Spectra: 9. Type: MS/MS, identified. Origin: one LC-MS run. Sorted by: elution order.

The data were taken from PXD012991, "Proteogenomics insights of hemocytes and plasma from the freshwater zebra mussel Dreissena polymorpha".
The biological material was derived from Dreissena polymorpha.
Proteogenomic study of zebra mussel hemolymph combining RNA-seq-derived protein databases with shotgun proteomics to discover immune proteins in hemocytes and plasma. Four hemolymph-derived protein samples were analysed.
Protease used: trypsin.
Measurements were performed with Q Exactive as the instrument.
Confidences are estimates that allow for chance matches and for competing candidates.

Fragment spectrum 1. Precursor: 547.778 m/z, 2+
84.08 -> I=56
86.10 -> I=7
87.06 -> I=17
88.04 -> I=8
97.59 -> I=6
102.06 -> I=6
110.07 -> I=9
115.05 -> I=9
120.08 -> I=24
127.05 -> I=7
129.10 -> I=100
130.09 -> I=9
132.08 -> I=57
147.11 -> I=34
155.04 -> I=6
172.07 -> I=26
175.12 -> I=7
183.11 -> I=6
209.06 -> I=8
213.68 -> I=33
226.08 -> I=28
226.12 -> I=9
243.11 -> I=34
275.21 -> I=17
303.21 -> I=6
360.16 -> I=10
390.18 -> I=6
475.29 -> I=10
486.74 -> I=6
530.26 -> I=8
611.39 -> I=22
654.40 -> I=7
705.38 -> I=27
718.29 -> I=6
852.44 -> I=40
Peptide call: NQFTEAEKK
Estimated probability: 0.99
Other candidates: -
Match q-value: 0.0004; Taxon: Dreissena polymorpha; Order not fixed by the main ion series: N1-Q2, T4-E5, A6-E7
What each peak is: 147.11 = y1; 275.21 = y2; 475.29 = y4; 705.38 = y6; 852.44 = y7; 243.11 = b2; 390.18 = b3; 129.10 = y1-H2O; 130.09 = y1-NH3; 226.08 = b2-NH3; 87.06 = a1; 84.08 = imm. K-NH3; 102.06 = imm. E; 120.08 = imm. F

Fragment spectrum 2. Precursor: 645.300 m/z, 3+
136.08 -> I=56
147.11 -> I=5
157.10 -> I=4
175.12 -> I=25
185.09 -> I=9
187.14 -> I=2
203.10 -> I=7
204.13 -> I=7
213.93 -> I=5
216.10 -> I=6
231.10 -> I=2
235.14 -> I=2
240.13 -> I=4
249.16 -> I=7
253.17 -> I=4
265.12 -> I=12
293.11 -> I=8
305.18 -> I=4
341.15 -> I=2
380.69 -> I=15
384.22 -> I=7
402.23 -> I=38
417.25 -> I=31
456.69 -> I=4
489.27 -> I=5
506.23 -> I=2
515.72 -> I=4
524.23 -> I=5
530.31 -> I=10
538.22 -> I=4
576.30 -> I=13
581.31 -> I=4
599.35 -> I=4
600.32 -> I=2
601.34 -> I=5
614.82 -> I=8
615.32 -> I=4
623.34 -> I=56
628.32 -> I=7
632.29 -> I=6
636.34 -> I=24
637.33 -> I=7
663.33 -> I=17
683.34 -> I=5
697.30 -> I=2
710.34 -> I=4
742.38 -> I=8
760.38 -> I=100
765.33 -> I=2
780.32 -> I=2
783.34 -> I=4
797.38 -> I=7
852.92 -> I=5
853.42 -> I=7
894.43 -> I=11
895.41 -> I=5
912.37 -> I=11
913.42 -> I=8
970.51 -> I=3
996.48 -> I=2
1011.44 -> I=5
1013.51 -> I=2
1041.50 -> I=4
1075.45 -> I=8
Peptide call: YEKEM(ox)TNYVPSSSPTGK
Estimated probability: 0.99
Other candidates: -
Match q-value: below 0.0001; Taxon: Dreissena polymorpha; Order not fixed by the main ion series: Y1-E2, K3-M5, T6-N7
What each peak is: 147.11 = y1; 204.13 = y2; 305.18 = y3; 402.23 = y4; 489.27 = y5; 576.30 = y6; 663.33 = y7; 760.38 = y8; 380.69 = y8++; 293.11 = b2; 697.30 = b5; 912.37 = b7; 456.69 = b7++; 1075.45 = b8; 538.22 = b8++; 384.22 = y4-H2O; 742.38 = y8-H2O; 780.32 = b6-H2O; 1011.44 = b8-CH4SO; 265.12 = a2; 157.10 = internal PS-CO; 185.09 = internal PS; 216.10 = internal TN; 506.23 = internal KEM(ox)T; 136.08 = imm. Y

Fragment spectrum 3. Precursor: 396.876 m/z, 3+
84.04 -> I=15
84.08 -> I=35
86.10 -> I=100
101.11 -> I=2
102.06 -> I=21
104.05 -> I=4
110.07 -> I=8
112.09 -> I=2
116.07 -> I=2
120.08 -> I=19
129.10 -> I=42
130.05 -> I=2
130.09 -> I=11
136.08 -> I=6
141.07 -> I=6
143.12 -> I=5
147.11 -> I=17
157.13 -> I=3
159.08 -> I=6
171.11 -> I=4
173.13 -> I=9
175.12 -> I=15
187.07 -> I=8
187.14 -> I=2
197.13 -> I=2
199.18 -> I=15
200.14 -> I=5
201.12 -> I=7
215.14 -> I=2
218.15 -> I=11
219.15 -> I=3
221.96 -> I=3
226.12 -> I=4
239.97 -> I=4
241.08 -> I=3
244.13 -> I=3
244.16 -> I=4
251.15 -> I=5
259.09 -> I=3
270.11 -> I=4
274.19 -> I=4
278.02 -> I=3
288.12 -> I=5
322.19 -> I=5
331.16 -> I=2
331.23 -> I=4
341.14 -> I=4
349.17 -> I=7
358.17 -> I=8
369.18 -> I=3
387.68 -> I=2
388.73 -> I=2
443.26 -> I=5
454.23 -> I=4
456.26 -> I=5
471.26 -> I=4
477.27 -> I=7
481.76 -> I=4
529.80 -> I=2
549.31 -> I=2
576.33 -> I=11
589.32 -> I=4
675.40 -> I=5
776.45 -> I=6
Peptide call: KDNIEEELAK
Estimated probability: 0.99
Other candidates: -
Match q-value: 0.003; Taxon: Dreissena polymorpha; Order not fixed by the main ion series: K1-D2
What each peak is: 147.11 = y1; 218.15 = y2; 331.23 = y3; 589.32 = y5; 244.13 = b2; 358.17 = b3; 471.26 = b4; 129.10 = y1-H2O; 130.09 = y1-NH3; 200.14 = y2-H2O; 201.12 = y2-NH3; 443.26 = y4-NH3; 226.12 = b2-H2O; 341.14 = b3-NH3; 454.23 = b4-NH3; 101.11 = a1; 84.04 = imm. E-H2O; 84.08 = imm. K-NH3; 86.10 = imm. L/I; 102.06 = imm. E
Probably mixed in: LLGETVVKSDK [z=3] - 349.17 = y3; 477.27 = y4; 576.33 = y5; 675.40 = y6; 776.45 = y7

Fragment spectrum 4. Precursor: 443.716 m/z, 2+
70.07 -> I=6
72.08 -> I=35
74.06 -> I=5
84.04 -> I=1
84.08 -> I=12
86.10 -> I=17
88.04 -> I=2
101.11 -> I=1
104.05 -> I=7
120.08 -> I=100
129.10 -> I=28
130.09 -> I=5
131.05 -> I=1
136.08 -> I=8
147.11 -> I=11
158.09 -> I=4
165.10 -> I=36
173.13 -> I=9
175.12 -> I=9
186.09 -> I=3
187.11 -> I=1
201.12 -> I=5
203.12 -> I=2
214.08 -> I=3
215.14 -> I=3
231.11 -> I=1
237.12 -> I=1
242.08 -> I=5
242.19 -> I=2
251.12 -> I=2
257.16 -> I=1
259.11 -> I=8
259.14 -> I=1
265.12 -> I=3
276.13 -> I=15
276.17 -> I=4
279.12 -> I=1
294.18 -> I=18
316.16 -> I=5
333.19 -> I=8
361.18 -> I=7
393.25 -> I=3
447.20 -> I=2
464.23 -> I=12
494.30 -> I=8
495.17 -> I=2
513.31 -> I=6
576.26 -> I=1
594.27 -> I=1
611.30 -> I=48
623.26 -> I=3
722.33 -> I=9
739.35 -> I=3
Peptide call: FQFMGTR
Estimated probability: 0.99
Other candidates: -
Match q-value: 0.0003; Taxon: Dreissena polymorpha; Order not fixed by the main ion series: none
What each peak is: 175.12 = y1; 276.17 = y2; 333.19 = y3; 464.23 = y4; 611.30 = y5; 739.35 = y6; 276.13 = b2; 158.09 = y1-NH3; 259.14 = y2-NH3; 316.16 = y3-NH3; 447.20 = y4-NH3; 594.27 = y5-NH3; 722.33 = y6-NH3; 361.18 = y6-H2O++; 259.11 = b2-NH3; 251.12 = internal FM-CO; 279.12 = internal FM; 74.06 = imm. T; 84.04 = imm. Q-NH3; 104.05 = imm. M; 120.08 = imm. F

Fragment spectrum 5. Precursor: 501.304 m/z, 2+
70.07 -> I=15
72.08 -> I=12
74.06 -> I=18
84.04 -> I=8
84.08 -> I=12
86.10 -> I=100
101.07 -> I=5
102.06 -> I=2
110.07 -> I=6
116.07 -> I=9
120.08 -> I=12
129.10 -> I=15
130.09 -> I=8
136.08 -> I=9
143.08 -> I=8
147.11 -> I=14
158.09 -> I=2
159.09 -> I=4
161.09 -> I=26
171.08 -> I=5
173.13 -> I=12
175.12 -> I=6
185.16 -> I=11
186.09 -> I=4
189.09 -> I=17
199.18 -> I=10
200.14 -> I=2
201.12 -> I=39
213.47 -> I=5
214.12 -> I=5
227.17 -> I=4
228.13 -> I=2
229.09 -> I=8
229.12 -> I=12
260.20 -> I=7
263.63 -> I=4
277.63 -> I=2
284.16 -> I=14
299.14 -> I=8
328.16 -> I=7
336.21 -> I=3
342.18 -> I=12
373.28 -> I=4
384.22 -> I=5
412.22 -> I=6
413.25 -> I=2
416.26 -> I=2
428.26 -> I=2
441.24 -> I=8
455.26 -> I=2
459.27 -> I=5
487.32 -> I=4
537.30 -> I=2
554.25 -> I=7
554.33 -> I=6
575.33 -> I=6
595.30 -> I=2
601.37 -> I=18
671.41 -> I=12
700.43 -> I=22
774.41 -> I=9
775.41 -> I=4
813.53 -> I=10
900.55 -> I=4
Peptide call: TSLVNNLIK
Estimated probability: 0.99
Other candidates: -
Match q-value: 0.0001; Order not fixed by the main ion series: none
What each peak is: 147.11 = y1; 260.20 = y2; 373.28 = y3; 487.32 = y4; 601.37 = y5; 700.43 = y6; 813.53 = y7; 900.55 = y8; 189.09 = b2; 129.10 = y1-H2O; 130.09 = y1-NH3; 171.08 = b2-H2O; 284.16 = b3-H2O; 74.06 = a1; 161.09 = a2; 173.13 = internal SL-CO; 199.18 = internal LI-CO; 200.14 = internal NL-CO; 201.12 = internal SL; 214.12 = internal VN; 227.17 = internal LI; 228.13 = internal NL; 229.09 = internal NN; 328.16 = internal VNN; 342.18 = internal NNL; 441.24 = internal LVNN; 455.26 = internal NNLI; 72.08 = imm. V; 84.08 = imm. K-NH3; 86.10 = imm. L/I

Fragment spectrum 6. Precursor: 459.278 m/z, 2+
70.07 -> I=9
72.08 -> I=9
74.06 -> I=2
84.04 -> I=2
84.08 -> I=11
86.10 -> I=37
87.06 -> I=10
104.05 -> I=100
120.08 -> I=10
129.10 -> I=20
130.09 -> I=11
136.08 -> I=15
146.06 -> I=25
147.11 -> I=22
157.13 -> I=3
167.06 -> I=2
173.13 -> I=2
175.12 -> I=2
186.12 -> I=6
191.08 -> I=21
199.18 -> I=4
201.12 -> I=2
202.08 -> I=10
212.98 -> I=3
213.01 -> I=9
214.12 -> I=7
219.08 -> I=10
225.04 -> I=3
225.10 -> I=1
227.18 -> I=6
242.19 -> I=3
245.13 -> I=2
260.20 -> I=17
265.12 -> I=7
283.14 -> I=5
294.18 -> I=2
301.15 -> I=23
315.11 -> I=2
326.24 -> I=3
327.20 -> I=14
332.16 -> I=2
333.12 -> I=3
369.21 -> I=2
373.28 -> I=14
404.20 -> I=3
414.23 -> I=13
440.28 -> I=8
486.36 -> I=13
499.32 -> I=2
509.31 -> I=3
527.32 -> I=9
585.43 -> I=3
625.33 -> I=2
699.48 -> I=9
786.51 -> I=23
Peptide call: MSNVLLLK
Estimated probability: 0.99
Other candidates: -
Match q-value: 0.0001; Order not fixed by the main ion series: none
What each peak is: 147.11 = y1; 260.20 = y2; 373.28 = y3; 486.36 = y4; 585.43 = y5; 699.48 = y6; 786.51 = y7; 219.08 = b2; 333.12 = b3; 129.10 = y1-H2O; 130.09 = y1-NH3; 242.19 = y2-H2O; 315.11 = b3-H2O; 191.08 = a2; 186.12 = internal NV-CO; 199.18 = internal LL-CO; 202.08 = internal SN; 214.12 = internal NV; 227.18 = internal LL; 283.14 = internal SNV-H2O; 301.15 = internal SNV; 326.24 = internal VLL; 327.20 = internal NVL; 414.23 = internal SNVL; 440.28 = internal NVLL; 72.08 = imm. V; 84.08 = imm. K-NH3; 86.10 = imm. L/I; 87.06 = imm. N; 104.05 = imm. M

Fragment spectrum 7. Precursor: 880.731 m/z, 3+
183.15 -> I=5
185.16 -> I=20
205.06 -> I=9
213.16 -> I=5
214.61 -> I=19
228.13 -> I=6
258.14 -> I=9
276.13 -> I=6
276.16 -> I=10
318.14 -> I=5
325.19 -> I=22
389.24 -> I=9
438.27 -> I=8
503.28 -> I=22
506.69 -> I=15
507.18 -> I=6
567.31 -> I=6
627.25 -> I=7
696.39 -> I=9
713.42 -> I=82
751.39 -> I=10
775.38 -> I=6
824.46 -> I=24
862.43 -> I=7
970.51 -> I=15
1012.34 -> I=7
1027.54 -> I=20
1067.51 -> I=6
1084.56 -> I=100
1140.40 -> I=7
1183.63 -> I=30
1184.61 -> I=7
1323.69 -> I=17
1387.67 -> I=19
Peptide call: FQNGM(ox)GC(cam)NSQLGM(ox)VGGEQPLNLEK
Estimated probability: 0.99
Other candidates: -
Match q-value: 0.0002; Taxon: Dreissena polymorpha; Order not fixed by the main ion series: F1-Q2, N3-S9, G12-M13, E17-Q18, P19-L20, E23-K24
What each peak is: 276.16 = y2; 389.24 = y3; 503.28 = y4; 713.42 = y6; 970.51 = y8; 1027.54 = y9; 1084.56 = y10; 1183.63 = y11; 1387.67 = y13; 276.13 = b2; 1012.34 = b9; 1140.40 = b10; 258.14 = y2-H2O; 696.39 = y6-NH3; 824.46 = y7-NH3; 1323.69 = y13-CH4SO; 205.06 = internal GM(ox); 228.13 = internal LN; 325.19 = internal PLN; 567.31 = internal PLNLE

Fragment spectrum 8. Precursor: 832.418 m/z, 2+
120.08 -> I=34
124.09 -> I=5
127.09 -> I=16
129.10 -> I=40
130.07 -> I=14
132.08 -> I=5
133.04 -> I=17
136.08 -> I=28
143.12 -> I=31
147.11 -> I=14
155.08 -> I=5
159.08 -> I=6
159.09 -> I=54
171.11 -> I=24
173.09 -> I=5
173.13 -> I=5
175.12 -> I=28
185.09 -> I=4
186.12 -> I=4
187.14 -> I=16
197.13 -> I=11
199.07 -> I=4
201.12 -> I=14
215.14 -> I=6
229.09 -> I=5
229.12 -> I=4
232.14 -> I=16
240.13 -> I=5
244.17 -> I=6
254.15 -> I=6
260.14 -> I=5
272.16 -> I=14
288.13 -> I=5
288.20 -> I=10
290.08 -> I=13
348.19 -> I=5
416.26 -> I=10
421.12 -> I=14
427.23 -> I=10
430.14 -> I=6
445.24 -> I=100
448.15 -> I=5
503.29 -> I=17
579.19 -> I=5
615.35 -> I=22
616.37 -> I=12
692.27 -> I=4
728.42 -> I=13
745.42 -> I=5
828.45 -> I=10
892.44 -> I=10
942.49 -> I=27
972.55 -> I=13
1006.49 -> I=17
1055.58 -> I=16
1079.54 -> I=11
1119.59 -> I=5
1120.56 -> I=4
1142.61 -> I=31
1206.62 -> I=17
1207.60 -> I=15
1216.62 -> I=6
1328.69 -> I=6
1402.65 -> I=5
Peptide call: SAC(cam)EMIMIIGLPGSGK
Estimated probability: 0.99
Other candidates: -
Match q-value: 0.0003; Taxon: Dreissena polymorpha; Order not fixed by the main ion series: S1-A2, C3-E4, M7-I8, G10-L11, G13-G15
What each peak is: 147.11 = y1; 348.19 = y4; 445.24 = y5; 615.35 = y7; 728.42 = y8; 972.55 = y10; 159.08 = b2; 448.15 = b4; 579.19 = b5; 692.27 = b6; 129.10 = y1-H2O; 186.12 = y2-H2O; 427.23 = y5-H2O; 1328.69 = y13-NH3; 430.14 = b4-H2O; 421.12 = internal C(cam)EM; 133.04 = imm. C(cam)

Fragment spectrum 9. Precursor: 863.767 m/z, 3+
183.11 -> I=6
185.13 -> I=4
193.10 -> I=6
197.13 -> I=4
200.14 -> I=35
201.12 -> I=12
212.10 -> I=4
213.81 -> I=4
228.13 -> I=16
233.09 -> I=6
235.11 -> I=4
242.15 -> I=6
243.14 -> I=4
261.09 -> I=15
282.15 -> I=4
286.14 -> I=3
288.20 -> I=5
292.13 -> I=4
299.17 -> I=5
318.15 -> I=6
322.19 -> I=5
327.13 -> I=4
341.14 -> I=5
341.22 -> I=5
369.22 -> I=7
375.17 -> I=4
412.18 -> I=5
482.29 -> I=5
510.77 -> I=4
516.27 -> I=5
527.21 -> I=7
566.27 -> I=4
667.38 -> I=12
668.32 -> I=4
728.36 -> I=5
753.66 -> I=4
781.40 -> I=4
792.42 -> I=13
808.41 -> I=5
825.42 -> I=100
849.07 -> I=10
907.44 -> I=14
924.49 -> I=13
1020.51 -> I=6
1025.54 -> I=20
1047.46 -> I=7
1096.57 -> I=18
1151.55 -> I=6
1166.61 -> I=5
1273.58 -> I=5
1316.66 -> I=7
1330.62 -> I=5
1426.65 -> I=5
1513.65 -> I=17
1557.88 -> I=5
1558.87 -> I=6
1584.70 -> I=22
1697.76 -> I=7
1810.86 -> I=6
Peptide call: EMLPNEADFLLGYATVPGYVSFR
Estimated probability: 0.90
Other candidates: -
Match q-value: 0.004; Taxon: Dreissena polymorpha; Order not fixed by the main ion series: E1-M2, L3-F9, G18-S21, F22-R23
What each peak is: 322.19 = y2; 728.36 = y6; 825.42 = y7; 924.49 = y8; 1025.54 = y9; 1096.57 = y10; 1316.66 = y12; 261.09 = b2; 1047.46 = b9; 1330.62 = b12; 808.41 = y7-NH3; 233.09 = a2; 292.13 = internal GYA; 318.15 = internal PGY; 341.14 = internal PNE; 369.22 = internal ATVP; 412.18 = internal PNEA; 527.21 = internal PNEAD